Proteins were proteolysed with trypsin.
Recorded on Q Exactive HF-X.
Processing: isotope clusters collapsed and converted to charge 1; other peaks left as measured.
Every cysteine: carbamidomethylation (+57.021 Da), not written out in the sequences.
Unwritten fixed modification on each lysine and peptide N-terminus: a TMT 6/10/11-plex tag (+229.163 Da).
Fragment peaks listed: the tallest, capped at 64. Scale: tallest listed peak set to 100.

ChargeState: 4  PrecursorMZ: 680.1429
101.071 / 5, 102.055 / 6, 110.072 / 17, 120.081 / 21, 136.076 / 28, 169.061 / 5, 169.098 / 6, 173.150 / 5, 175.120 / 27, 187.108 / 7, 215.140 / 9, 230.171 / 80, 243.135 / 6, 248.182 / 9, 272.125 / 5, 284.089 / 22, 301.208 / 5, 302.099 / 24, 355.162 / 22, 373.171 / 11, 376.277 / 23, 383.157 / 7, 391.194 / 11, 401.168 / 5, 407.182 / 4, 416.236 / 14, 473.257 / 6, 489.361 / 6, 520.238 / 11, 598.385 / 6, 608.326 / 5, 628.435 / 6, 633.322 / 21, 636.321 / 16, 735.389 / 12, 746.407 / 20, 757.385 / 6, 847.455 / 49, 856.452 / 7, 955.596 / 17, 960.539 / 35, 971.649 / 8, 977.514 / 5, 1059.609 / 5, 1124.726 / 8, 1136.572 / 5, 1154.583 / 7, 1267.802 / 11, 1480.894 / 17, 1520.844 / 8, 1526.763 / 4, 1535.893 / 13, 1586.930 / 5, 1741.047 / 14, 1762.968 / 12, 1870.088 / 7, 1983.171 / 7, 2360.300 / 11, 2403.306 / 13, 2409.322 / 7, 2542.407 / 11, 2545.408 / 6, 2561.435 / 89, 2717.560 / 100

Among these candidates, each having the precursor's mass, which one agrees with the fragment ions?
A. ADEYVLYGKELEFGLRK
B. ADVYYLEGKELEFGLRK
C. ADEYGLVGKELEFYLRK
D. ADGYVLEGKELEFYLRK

Result: D, ADGYVLEGKELEFYLRK. Series b and y, matched ions: 3 for A, 3 for B, 8 for C and 13 for D.

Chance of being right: 98%
Fragment assignments:
- 102.055: imm(E)
- 120.081: imm(F)
- 136.076: imm(Y)
- 230.171: intact tag
- 301.208: b1
- 376.277: y1
- 416.236: b2
- 473.257: b3
- 608.326: a4
- 628.435: y3-17
- 636.321: b4
- 735.389: b5
- 955.596: y5
- 977.514: b7
- 1520.844: b10
- 1741.047: y10
- 1762.968: b12
- 1870.088: y11
- 1983.171: y12
- 2717.560: prec